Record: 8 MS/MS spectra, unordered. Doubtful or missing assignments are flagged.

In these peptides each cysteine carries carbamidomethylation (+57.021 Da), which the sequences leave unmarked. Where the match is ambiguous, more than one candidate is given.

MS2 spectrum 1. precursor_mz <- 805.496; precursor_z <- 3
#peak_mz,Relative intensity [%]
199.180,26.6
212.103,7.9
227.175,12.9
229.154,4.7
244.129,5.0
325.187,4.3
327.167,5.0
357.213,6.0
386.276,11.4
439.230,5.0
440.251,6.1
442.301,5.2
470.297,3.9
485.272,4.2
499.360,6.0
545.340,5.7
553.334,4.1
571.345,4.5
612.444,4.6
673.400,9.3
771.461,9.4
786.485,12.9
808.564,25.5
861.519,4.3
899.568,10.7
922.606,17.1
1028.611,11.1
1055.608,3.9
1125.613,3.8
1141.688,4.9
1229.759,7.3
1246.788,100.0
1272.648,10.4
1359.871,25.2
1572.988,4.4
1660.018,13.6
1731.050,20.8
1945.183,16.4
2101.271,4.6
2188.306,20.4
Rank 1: LLSGVTIASGGVLPNINPVLLPK[Methyl]K
Match confidence: likely
Runners-up: LLSGVTIASGGVLPNINPVLLPKK[Methyl] (long shot)
Annotated peaks for the leading candidate: 386.276: y_3 | 499.360: y_4 | 612.444: y_5 | 808.564: y_7 | 922.606: y_8 | 1246.788: y_11 | 1359.871: y_12 | 1572.988: y_15 | 1660.018: y_16 | 1731.050: y_17 | 1945.183: y_19 | 2101.271: y_21 | 2188.306: y_22 | 227.175: b_2 | 470.297: b_5 | 571.345: b_6 | 1055.608: b_12 | 1229.759: y_11-NH3 | 553.334: b_6-H2O | 199.180: a_2 | 442.301: a_5 | 212.103: PN internal | 244.129: SGV internal | 325.187: LPN internal | 357.213: LSGV internal | 439.230: PNIN internal

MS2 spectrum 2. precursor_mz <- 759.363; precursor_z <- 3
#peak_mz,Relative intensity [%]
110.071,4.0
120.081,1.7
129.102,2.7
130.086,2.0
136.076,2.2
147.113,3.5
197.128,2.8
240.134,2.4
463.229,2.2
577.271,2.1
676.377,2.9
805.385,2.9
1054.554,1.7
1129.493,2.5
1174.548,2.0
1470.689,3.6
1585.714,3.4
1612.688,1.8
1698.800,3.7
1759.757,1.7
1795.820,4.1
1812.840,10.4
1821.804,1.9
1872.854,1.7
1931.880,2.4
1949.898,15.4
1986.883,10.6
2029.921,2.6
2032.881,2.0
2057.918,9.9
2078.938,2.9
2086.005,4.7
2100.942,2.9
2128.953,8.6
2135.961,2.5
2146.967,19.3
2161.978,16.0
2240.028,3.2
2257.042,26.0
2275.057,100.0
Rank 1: STPDVDSN[Deamidated]QYLSELLAEHQK via the M+1 peak
Match confidence: toss-up
Runners-up: STPDVDSNQ[Deamidated]YLSELLAEHQK via the M+1 peak (long shot)
Annotated peaks for the leading candidate: 147.113: y_1 | 1054.554: y_9 | 2128.953: b_19 | 129.102: y_1-H2O | 130.086: y_1-NH3 | 110.071: H immonium | 136.076: Y immonium

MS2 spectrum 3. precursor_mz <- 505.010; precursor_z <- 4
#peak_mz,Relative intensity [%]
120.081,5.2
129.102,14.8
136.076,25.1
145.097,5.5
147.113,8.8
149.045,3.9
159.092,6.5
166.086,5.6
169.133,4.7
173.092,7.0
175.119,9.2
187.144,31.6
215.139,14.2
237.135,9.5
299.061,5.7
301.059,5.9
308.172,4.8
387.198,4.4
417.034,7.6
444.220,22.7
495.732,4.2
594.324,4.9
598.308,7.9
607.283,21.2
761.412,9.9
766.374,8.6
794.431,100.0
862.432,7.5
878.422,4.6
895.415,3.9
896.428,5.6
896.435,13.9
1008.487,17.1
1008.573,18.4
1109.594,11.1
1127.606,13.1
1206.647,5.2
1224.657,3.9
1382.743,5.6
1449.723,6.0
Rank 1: none found

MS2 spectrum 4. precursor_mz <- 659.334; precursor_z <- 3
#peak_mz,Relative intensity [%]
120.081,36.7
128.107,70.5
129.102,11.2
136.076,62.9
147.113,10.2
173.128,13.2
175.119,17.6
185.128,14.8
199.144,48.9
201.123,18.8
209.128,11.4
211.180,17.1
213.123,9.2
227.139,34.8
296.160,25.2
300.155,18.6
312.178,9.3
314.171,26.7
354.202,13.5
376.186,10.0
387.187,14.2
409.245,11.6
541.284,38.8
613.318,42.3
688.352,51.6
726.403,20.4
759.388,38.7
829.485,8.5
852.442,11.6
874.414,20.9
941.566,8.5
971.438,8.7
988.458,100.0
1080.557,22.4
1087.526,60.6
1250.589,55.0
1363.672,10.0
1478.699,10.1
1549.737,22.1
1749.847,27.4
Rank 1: [Acetyl]-LASLADLYVNDAFGTAHR
Match confidence: very likely
Intensity explained: 89%
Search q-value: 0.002
Annotated peaks: 175.119: y_1 | 312.178: y_2 | 541.284: y_5 | 688.352: y_6 | 759.388: y_7 | 874.414: y_8 | 988.458: y_9 | 1087.526: y_10 | 1250.589: y_11 | 1363.672: y_12 | 1478.699: y_13 | 1549.737: y_14 | 1749.847: y_16 | 227.139: b_2 | 314.171: b_3 | 613.318: b_6 | 726.403: b_7 | 971.438: y_9-NH3 | 209.128: b_2-H2O | 296.160: b_3-H2O | 409.245: b_4-H2O | 128.107: a_1 | 199.144: a_2 | 173.128: SL-CO internal | 185.128: LA internal | 201.123: SL internal | 300.155: LAD internal | 387.187: SLAD internal | 120.081: F immonium | 136.076: Y immonium

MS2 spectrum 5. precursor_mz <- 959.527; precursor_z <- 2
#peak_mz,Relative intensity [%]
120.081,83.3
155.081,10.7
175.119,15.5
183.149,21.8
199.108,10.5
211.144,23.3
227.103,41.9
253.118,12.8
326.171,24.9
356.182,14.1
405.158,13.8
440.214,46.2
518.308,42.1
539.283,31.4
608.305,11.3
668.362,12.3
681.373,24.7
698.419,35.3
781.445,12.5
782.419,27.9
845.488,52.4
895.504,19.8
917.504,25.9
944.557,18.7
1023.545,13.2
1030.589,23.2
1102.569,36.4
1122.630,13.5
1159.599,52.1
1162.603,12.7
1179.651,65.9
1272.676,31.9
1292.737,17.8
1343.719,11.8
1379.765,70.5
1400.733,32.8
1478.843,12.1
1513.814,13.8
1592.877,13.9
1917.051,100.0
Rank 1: [Delta:H(2)C(2)]-EAVNVSLGNLLTYPFVR
Match confidence: very likely
Intensity explained: 54%
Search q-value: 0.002
Annotated peaks: 175.119: y_1 | 518.308: y_4 | 681.373: y_5 | 782.419: y_6 | 895.504: y_7 | 1122.630: y_9 | 1179.651: y_10 | 1292.737: y_11 | 1379.765: y_12 | 1478.843: y_13 | 1592.877: y_14 | 227.103: b_2 | 326.171: b_3 | 440.214: b_4 | 539.283: b_5 | 1023.545: b_10 | 1400.733: b_13 | 608.305: b_6-H2O | 199.108: a_2 | 120.081: F immonium

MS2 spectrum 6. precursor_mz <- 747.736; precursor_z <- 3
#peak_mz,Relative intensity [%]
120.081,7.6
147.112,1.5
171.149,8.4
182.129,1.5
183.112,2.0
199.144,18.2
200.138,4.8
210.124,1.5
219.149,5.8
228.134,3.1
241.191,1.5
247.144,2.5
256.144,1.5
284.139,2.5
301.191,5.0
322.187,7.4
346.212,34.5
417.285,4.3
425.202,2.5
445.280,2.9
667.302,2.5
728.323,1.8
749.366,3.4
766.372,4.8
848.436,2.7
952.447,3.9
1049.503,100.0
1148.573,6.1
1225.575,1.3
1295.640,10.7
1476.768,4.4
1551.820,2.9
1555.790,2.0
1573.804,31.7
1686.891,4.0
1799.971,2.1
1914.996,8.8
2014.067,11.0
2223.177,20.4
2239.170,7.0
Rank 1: QVVDIIPPGPELLVSEGESIK with a sodium ion in place of a proton (+21.982 Da); the site is not settled
Match confidence: toss-up
Annotated peaks: 147.112: y_1 | 749.366: y_7 | 848.436: y_8 | 1573.804: y_15 | 1686.891: y_16 | 1799.971: y_17 | 1914.996: y_18 | 2014.067: y_19 | 228.134: b_2 | 1555.790: y_15-H2O | 210.124: b_2-H2O | 425.202: b_4-NH3 | 200.138: a_2

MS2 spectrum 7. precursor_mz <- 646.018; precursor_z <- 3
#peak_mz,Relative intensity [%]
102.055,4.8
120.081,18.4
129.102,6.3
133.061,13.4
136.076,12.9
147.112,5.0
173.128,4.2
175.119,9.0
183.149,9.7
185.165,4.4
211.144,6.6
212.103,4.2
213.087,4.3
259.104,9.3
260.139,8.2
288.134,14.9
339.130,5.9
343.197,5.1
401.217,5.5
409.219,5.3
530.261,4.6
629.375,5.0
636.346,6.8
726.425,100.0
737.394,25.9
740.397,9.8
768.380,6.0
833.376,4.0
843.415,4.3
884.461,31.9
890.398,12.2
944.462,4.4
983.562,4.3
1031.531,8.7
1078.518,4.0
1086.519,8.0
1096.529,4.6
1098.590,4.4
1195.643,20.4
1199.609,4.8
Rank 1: TWLEPLPDGSLPNINIR via the M+1 peak
Match confidence: near certain
Intensity explained: 52%
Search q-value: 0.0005
Annotated peaks: 175.119: y_1 | 629.375: y_5 | 726.425: y_6 | 983.562: y_9 | 1098.590: y_10 | 1195.643: y_11 | 288.134: b_2 | 401.217: b_3 | 530.261: b_4 | 740.397: b_6 | 1096.529: b_10 | 1078.518: b_10-H2O | 260.139: a_2 | 183.149: PL-CO internal | 211.144: PL internal | 212.103: PN internal | 213.087: PD internal | 102.055: E immonium

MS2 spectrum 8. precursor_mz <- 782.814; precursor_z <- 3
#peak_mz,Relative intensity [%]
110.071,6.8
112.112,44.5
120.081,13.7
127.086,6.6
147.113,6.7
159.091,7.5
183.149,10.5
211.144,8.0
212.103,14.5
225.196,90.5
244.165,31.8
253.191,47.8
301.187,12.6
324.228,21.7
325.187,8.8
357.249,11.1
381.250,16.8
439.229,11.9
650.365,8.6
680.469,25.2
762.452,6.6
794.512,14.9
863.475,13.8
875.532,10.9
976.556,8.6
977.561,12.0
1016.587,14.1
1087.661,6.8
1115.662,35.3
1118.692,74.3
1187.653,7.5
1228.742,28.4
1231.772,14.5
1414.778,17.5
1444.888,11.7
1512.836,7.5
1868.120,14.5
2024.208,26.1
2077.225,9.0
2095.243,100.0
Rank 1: [Delta:H(2)C(2)]-LLAGVTIAHGGVLPNINPILLPK
Match confidence: very likely
Intensity explained: 67%
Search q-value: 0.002
Annotated peaks: 147.113: y_1 | 244.165: y_2 | 357.249: y_3 | 680.469: y_6 | 794.512: y_7 | 1118.692: y_10 | 1231.772: y_11 | 1444.888: y_14 | 253.191: b_2 | 324.228: b_3 | 381.250: b_4 | 1016.587: b_11 | 1115.662: b_12 | 1228.742: b_13 | 2077.225: y_21-NH3 | 112.112: a_1 | 225.196: a_2 | 1087.661: a_12 | 183.149: LP-CO internal | 211.144: LP internal | 212.103: PN internal | 325.187: LPN internal | 439.229: PNIN internal | 110.071: H immonium

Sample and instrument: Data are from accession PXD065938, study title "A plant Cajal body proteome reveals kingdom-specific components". Taxonomy: Nicotiana benthamiana. Proteins were cut into peptides with trypsin. Note that fragments of known charge are reported as if singly charged.